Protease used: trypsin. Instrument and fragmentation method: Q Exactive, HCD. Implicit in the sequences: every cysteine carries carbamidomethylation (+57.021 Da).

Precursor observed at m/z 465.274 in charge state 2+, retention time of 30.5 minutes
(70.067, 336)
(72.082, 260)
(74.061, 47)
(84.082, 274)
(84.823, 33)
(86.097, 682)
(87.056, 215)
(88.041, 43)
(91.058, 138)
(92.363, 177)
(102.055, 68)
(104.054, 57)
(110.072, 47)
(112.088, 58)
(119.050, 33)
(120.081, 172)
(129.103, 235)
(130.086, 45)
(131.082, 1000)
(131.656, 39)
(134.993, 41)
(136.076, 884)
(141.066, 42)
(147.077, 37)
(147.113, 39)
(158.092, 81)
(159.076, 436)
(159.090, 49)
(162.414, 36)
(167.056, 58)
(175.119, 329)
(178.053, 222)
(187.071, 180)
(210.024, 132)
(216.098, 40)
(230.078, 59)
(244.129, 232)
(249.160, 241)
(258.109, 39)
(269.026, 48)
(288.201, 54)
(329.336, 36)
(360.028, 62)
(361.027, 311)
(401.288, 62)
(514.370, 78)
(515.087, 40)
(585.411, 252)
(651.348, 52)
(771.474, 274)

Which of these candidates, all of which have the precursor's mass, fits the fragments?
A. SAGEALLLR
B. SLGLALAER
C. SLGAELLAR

Answer A: SAGEALLLR. Matched b and y ions: 8 for A, 1 for B and 1 for C.

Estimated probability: 0.95
Peak assignments: [(131.082, "a(2)"), (86.097, "immonium L/I"), (159.076, "b(2)"), (175.119, "y(1)"), (771.474, "y(7)"), (585.411, "y(5)"), (158.092, "y(1)-NH3"), (514.370, "y(4)"), (102.055, "immonium E"), (401.288, "y(3)"), (112.088, "immonium R-NH3"), (288.201, "y(2)"), (141.066, "b(2)-H2O"), (216.098, "b(3)"), (258.109, "internal-AGE")]